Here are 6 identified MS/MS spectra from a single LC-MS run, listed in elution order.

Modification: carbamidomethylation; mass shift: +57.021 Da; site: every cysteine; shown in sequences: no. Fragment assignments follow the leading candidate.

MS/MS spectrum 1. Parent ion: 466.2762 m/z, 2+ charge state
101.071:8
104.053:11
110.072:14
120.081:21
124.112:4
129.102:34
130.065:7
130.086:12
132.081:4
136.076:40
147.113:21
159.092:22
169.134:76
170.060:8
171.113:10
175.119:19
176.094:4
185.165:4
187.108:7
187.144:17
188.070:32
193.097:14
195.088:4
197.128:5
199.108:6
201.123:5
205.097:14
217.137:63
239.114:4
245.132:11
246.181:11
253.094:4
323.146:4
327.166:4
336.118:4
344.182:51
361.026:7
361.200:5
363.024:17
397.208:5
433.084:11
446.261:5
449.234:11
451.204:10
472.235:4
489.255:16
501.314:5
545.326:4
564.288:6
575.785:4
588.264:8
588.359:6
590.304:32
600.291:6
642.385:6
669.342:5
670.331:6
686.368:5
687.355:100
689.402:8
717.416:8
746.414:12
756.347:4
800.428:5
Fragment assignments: {"y1-H2O+": 129.10, "y1-NH3+": 130.09, "y1+": 147.11, "a2+": 187.14, "b2-H2O+": 197.13, "y2+": 246.18, "y5+": 545.33, "b7+": 686.37, "y7+": 717.42}
Match: TLTAEGLVK
Estimated probability: 0.90
Close rivals: none found
Precursor error: -0.8 ppm
Backbone bonds with an ion: 4 of 8
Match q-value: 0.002
From protein: Zinc finger and BTB domain-containing protein 40 (ZBTB40, Q9NUA8)
Observed mass: 930.538 Da

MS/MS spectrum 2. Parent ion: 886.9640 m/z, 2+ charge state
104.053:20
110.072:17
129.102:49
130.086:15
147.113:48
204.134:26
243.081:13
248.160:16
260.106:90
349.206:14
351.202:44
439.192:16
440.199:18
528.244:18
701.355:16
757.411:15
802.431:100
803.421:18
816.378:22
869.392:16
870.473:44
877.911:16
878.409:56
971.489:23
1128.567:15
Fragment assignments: {"imm. M": 104.05, "y1-H2O+": 129.10, "y1-NH3+": 130.09, "y1+": 147.11, "b2-NH3+": 243.08, "y2+": 248.16, "b2+": 260.11, "y3+": 349.21, "y16++": 757.41, "y8+": 802.43, "b10+": 971.49}
Match: MQVGGDGVKVPGIDATTK
Estimated probability: 0.90
Close rivals: none found
Precursor error: -0.2 ppm
Backbone bonds with an ion: 5 of 17
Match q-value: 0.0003
From protein: Neuroblast differentiation-associated protein AHNAK (AHNAK, Q09666)
Observed mass: 1771.913 Da

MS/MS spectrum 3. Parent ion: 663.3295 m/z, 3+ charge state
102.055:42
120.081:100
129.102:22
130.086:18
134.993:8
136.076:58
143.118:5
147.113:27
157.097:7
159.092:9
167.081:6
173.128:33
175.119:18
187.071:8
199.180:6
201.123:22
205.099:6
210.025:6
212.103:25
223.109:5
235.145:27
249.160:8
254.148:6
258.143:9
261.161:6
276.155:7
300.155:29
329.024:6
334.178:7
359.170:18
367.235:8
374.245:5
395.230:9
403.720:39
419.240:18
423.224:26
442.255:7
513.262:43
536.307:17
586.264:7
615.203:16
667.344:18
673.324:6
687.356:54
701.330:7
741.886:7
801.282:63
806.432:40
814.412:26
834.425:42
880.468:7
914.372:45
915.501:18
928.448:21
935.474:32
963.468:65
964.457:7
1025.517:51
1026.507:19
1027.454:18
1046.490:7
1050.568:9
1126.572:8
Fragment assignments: {"imm. E": 102.06, "imm. F": 120.08, "y1-H2O+": 129.10, "y1-NH3+": 130.09, "imm. Y": 136.08, "y1+": 147.11, "int(GF)": 205.10, "int(PN)": 212.10, "a2+": 235.15, "y2-H2O+": 258.14, "int(LF)": 261.16, "y2+": 276.16, "y5++": 334.18, "int(PNF)": 359.17, "b3+": 419.24, "y3+": 423.22, "y8++": 513.26, "y4+": 536.31, "y5+": 667.34, "b7+": 687.36, "a8+": 806.43, "y6+": 814.41, "b8+": 834.43, "a9+": 935.47, "b9+": 963.47, "y8+": 1025.52}
Match: YVRPGGGFEPNFMLFEK
Estimated probability: 0.99
Close rivals: none found
Precursor error: +0.2 ppm
Backbone bonds with an ion: 10 of 16
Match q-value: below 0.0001
From protein: Glutathione peroxidase 1 (GPX1, P07203)
Observed mass: 1986.967 Da

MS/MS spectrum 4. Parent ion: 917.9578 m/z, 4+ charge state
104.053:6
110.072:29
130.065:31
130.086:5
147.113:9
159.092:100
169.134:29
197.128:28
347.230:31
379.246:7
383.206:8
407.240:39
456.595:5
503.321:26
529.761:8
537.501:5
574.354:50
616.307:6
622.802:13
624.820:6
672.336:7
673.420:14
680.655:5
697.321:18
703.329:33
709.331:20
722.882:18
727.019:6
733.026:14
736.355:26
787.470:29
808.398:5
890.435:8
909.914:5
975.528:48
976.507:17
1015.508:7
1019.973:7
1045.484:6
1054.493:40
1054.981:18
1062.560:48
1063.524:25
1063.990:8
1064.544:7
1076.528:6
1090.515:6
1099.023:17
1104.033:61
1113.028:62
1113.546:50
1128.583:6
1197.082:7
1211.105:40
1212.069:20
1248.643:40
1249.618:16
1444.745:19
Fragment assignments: {"imm. M": 104.05, "imm. H": 110.07, "y1-NH3+": 130.09, "y1+": 147.11, "imm. W": 159.09, "int(VP-CO)": 169.13, "int(VP)": 197.13, "y3+": 347.23, "a4+": 379.25, "int(PVW)": 383.21, "b4+": 407.24, "y5+": 503.32, "b10++": 529.76, "y6+": 574.35, "y12-NH3++": 616.31, "b11++": 622.80, "y12++": 624.82, "b12++": 672.34, "y7+": 673.42, "b20+++": 709.33, "y14++": 722.88, "y8+": 787.47, "b16++": 890.44, "y10+": 975.53, "b19++": 1019.97, "b20-H2O++": 1054.49, "y11+": 1062.56, "b21-H2O++": 1104.03, "b21++": 1113.03, "b23++": 1211.11, "y12+": 1248.64, "y14+": 1444.75}
Match: LGVHPLSCHGWVLGEHGDSSVPVWSGMNVAGVSLK
Estimated probability: 0.99
Close rivals: none found
Precursor error: -0.2 ppm
Backbone bonds with an ion: 17 of 34
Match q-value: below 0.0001
From protein: L-lactate dehydrogenase A chain (LDHA, P00338)
Observed mass: 3667.802 Da

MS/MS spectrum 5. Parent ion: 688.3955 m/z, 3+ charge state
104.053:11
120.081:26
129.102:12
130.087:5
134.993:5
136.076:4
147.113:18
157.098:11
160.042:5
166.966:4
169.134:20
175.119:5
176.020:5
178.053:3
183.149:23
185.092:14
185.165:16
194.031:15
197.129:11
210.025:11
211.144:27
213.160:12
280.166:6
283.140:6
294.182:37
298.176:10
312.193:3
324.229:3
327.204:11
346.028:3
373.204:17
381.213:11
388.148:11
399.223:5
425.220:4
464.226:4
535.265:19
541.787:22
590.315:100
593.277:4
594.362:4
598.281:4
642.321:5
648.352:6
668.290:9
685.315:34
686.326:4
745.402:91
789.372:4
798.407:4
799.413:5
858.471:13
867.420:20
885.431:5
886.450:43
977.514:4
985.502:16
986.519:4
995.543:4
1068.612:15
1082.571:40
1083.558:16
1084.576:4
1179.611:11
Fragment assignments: {"imm. M": 104.05, "y1+": 175.12, "a2+": 185.17, "b2+": 213.16, "int(NPA)": 283.14, "int(PLL)": 324.23, "b3+": 327.20, "y7++": 373.20, "y4+": 464.23, "y5+": 535.27, "b6+": 594.36, "y6+": 648.35, "y7+": 745.40, "y8+": 858.47, "b11+": 995.54, "y10+": 1068.61}
Match: VINPAVGSGLSPLLPLAMSAR
Estimated probability: 0.99
Close rivals: none found
Precursor error: +1.8 ppm
Backbone bonds with an ion: 10 of 20
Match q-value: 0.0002
From protein: Coiled-coil domain-containing protein 22 (CCDC22, O60826)
Observed mass: 2062.165 Da
Probably mixed in: SPITGNDLSPPVSFNLMFK (3+), giving y1+ 147.11, b2+ 185.09, y2+ 294.18, b3+ 298.18, b4+ 399.22, y3+ 425.22, b7+ 685.32, y6+ 799.41, b9+ 885.43, y7+ 886.45, y9+ 1082.57

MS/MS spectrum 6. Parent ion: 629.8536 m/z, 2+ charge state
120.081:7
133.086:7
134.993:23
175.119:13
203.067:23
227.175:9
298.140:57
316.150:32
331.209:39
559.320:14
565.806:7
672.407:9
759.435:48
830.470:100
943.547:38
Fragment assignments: {"y1+": 175.12, "b2+": 203.07, "int(LL)": 227.18, "b3-H2O+": 298.14, "b3+": 316.15, "y3+": 331.21, "y5+": 559.32, "y6+": 672.41, "y7+": 759.44, "y8+": 830.47, "y9+": 943.55}
Match: DSLLASLLDGVR
Estimated probability: 0.99
Close rivals: none found
Precursor error: -0.2 ppm
Backbone bonds with an ion: 8 of 11
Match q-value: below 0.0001
From protein: DnaJ homolog subfamily C member 13 (DNAJC13, O75165)
Observed mass: 1257.693 Da

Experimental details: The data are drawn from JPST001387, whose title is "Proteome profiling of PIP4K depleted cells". Sample species: Homo sapiens. The study asks which proteins act downstream of the PIP4K lipid kinases, which are linked to growth, metabolism and genome integrity. PIP4K2A, PIP4K2B or both were depleted in U2OS osteosarcoma cells and whole proteomes were compared with controls by LC-MS/MS, in four groups of three replicates. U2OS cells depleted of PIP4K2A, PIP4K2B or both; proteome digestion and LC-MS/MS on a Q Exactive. Recorded for this sample: strain: U2OS; material: cells. Protein cleavage by trypsin. Instrument used: Q Exactive.